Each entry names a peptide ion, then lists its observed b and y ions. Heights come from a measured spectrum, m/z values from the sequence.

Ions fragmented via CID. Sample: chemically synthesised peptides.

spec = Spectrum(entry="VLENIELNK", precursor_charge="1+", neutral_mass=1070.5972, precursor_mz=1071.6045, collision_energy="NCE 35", Mz=[730.409, 698.372, 503.282, 569.329, 859.452, 811.456, 925.499, 374.240, 456.245, 616.366, 972.536, 342.202], rel=[999, 954, 887, 730, 696, 640, 393, 337, 337, 326, 157, 135], label=["y6", "b6", "y4", "b5", "y7", "b7", "b8", "y3", "b4", "y5", "y8", "b3"])

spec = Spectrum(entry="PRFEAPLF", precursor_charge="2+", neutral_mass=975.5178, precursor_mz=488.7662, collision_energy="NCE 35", Mz=[406.227, 811.446, 349.685, 601.309, 376.223, 166.086, 530.272, 447.260, 698.362, 279.170, 254.161, 723.371], rel=[999, 769, 739, 579, 420, 270, 80, 70, 40, 30, 20, 10], label=["b7(2+)", "b7", "b6(2+)", "b5", "y3", "y1", "b4", "y4", "b6", "y2", "b2", "y6"])

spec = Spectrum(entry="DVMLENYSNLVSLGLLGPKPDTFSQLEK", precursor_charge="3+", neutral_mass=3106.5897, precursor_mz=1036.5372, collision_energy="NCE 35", Mz=[1122.118, 1260.671, 1325.192, 1381.734, 1203.649, 915.504, 1078.602, 965.038, 815.446, 865.376, 673.851, 1021.580, 346.143, 1252.641, 588.270, 871.988, 1179.535, 459.227, 1447.254, 702.313, 730.393, 852.446, 1064.526, 1278.604, 1346.695, 751.398, 952.408, 1066.451, 1128.583, 1481.249, 645.340, 786.935, 967.473, 1071.069, 1416.728, 1478.720, 604.330, 1192.621, 1365.635, 1535.741], rel=[999, 989, 849, 480, 470, 410, 330, 320, 230, 170, 160, 110, 80, 80, 70, 70, 70, 60, 60, 40, 40, 40, 40, 40, 40, 30, 30, 30, 30, 30, 20, 20, 20, 20, 20, 20, 10, 10, 10, 10], label=["y21(2+)", "y23(2+)", "y24(2+)", "y25(2+)", "y22(2+)", "y17(2+)", "y20(2+)", "y18(2+)", "y15(2+)", "b7", "y12(2+)", "y19(2+)", "b3", "b23(2+)", "b5", "y16(2+)", "b10", "b4", "y26(2+)", "b6", "y13(2+)", "y7", "y9", "b11", "y12", "y6", "b8", "b9", "b21(2+)", "b27(2+)", "y11(2+)", "y14(2+)", "y8", "b20(2+)", "b26(2+)", "b13", "y5", "y10", "b12", "b14"])

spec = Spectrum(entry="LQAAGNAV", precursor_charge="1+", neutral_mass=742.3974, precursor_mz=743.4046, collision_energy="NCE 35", Mz=[626.326, 502.262, 555.289, 431.225, 384.224, 313.187, 441.246, 242.150, 630.321, 360.188], rel=[999, 638, 347, 222, 139, 111, 83, 42, 28, 14], label=["b7", "y6", "b6", "y5", "b4", "b3", "b5", "b2", "y7", "y4"])